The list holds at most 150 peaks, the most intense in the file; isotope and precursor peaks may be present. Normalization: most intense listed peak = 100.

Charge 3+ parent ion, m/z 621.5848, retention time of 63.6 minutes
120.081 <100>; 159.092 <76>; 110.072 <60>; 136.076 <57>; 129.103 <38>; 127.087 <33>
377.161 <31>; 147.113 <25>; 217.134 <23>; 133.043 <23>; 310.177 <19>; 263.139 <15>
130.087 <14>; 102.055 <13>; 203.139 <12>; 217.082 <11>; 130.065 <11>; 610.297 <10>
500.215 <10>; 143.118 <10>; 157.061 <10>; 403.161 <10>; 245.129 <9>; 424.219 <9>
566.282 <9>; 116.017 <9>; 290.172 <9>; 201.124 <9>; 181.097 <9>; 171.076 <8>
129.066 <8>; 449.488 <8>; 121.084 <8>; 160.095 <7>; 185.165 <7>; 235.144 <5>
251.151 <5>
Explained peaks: 147.113 [y1 +K] | 310.177 [y2 +Y] | 424.219 [y3 +N] | 610.297 [y4 +W] | 217.082 [b2 +TD] | 403.161 [b3 +W] | 500.215 [b4 +P] | 129.103 [y1-H2O] | 130.087 [y1-NH3] | 217.134 [internal PF-CO] | 245.129 [internal PF] | 102.055 [Imm-E] | 120.081 [Imm-F] | 133.043 [Imm-C(cam)] | 136.076 [Imm-Y] | 159.092 [Imm-W] | 121.084 [Imm-F M+1] | 160.095 [Imm-W M+1]
Hits:
#1 TDWPFC(+57.02)SDEDWNYK	confident, 99%
Formula: C84H107N19O28S; Theoretical neutral mass: 1861.7254 Da; Mass error: +3.9 ppm; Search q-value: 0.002; Observed mass: 1861.733 Da; Peptide ends: one end was not made by the enzyme

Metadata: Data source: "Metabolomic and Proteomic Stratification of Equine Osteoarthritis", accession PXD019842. The origin of the sample is Equus caballus. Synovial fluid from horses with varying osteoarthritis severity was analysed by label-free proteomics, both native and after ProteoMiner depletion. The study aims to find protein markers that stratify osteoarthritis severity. Recorded for this sample: material: synovial fluid; extract: ProteoMiner depleted. Proteins were subjected to digestion with trypsin. The instrument used was Q Exactive.